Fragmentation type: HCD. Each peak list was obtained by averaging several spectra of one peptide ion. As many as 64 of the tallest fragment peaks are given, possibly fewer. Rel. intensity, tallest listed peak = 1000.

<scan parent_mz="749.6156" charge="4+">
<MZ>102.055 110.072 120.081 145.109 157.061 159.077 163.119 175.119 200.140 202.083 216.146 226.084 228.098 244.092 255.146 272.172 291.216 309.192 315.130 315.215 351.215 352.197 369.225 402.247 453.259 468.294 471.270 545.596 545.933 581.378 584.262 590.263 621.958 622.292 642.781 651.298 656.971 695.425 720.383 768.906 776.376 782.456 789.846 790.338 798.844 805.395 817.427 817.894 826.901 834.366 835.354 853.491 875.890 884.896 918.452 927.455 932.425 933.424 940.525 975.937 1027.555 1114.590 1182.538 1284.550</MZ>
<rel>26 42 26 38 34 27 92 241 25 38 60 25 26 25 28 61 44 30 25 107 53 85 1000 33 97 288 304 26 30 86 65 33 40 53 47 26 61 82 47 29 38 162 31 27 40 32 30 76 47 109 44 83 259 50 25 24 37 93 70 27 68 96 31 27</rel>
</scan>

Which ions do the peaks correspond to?
| m/z | ion |
|---|---|
| 175.119 | y1 |
| 272.172 | y2 |
| 369.225 | y3 |
| 468.294 | y4 |
| 581.378 | y5 |
| 695.425 | y6 |
| 782.456 | y7 |
| 853.491 | y8 |
| 940.525 | y9 |
| 1027.555 | y10 |
| 1114.590 | y11 |
| 216.146 | b1 |
| 315.215 | b2 |
| 402.247 | b3 |
| 1284.550 | b10 |
| 642.781 | b10++ |
| 798.844 | b14++ |
| 834.366 | b15++ |
| 884.896 | b16++ |
| 255.146 | y2-NH3 |
| 351.215 | y3-H2O |
| 352.197 | y3-NH3 |
| 471.270 | b4-H3PO4 |
| 933.424 | b8-H3PO4 |
| 789.846 | b14-H2O++ |
| 790.338 | b14-NH3++ |
| 875.890 | b16-H2O++ |
| 932.425 | b17-H2O++ |
| 975.937 | b18-H2O++ |
| 159.077 | internal-SA |
| 202.083 | internal-SN |
| 145.109 | whole tag |

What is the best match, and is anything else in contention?
(itraq4)-AVSS(ph)PPTS(ph)PRPGSAATISSSASNIVPPR [0.85]; alternatively (itraq4)-AVSS(ph)PPT(ph)SPRPGSAATISSSASNIVPPR [0.05]

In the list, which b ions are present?
b1, b2, b3, b10, b14, b15 and b16.

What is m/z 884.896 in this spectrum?
Peak at m/z 884.896, assigned b16++: the first 16 residues (AVSSPPTSPRPGSAAT), charge 2+.

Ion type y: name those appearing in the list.
y1, y2, y3, y4, y5, y6, y7, y8, y9, y10 and y11.